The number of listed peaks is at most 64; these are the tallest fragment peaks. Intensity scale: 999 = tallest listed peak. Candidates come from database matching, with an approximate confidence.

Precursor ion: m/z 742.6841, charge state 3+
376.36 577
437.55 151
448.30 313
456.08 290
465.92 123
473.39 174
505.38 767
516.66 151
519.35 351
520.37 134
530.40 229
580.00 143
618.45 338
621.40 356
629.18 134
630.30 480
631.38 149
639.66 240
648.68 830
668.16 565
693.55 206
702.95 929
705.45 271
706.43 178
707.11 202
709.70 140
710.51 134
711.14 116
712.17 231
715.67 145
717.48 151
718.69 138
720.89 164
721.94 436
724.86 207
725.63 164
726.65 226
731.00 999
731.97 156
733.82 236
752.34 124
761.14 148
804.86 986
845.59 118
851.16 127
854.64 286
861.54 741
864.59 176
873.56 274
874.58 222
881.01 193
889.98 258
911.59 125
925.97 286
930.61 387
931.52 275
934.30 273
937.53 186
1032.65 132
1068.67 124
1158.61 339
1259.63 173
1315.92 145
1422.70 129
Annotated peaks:
376.36: y1
618.45: y3
1068.67: y7
648.68: y9++
668.16: b3
930.61: b5
1158.61: b7
580.00: b7++
1259.63: b8
630.30: b8++
1422.70: b9
712.17: b9++
925.97: b13++
621.40: b8-H2O++
702.95: b9-H2O++
505.38: y2 or b2
804.86: b11++ or y5
861.54: y12++ or b12++
931.52: b5 iso1
Suggested sequence: (+229.16)-C(+57.02)DYM(+15.99)DEVTYGELEK(+229.16)
Probability: 0.99
PTMs: a TMT 6/10/11-plex tag on the N-terminus, carbamidomethylation on C1, oxidation on M4 and a TMT 6/10/11-plex tag on K14
Formula: C90[13C]8H150N18[15N]2O34S2
Intensity explained: 48%
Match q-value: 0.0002
From protein: Heterogeneous nuclear ribonucleoprotein U-like protein 2 (HNRNPUL2, Q1KMD3)
Position in protein: 602-615
Organism: Homo sapiens
Order taken from the database: C1-Y3, M4-D5, E6-V7, G10-E11, L12-E13

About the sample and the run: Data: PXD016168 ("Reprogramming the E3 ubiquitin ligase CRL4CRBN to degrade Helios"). In terms of species, the sample is from Homo sapiens. Experimental condition: run type: fraction series; strain: Jurkat; material: cells; health: T-cell acute lymphoblastic leukemia cell line; time: 4 hours; tmt channels: vehicle (DMSO) x3, ALV1 1 µM, ALV2 1 µM; fraction: 18. The proteins were cleaved with trypsin. MS/MS on Orbitrap Fusion Lumos, fragmentation by CID. MS2 resolution: low (0.5 m/z tolerance).